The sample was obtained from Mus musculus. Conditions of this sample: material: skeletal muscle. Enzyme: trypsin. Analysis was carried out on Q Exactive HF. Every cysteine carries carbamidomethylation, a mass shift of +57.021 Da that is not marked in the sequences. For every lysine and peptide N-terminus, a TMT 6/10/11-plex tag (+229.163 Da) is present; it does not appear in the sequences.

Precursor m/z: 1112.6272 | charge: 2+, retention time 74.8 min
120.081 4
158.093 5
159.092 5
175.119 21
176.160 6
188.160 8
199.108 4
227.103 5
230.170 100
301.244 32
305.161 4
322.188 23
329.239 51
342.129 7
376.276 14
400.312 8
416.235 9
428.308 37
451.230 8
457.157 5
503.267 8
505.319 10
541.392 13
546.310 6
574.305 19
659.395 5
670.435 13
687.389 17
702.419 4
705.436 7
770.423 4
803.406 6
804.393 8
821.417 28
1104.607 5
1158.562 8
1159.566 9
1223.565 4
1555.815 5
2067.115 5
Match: VVIEFNKDQLEEFR (0.99)
Mods: only the fixed ones
Precursor mass error: +4.2 ppm
Intensity explained: 68%
Bond coverage: 8 of 13
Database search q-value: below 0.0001
Protein match: Myosin light chain 6B (Myl6b, Q8CI43)
Location: 56-69
Protein's organism: Mus musculus
Peaks accounted for: 175.119 [y1] | 322.188 [y2] | 451.230 [y3] | 821.417 [y6] | 329.239 [b1] | 428.308 [b2] | 541.392 [b3] | 670.435 [b4] | 702.419 [b8++] | 158.093 [y1-NH3] | 305.161 [y2-NH3] | 803.406 [y6-H2O] | 804.393 [y6-NH3] | 301.244 [a1] | 400.312 [a2] | 120.081 [imm(F)] | 230.170 [whole tag]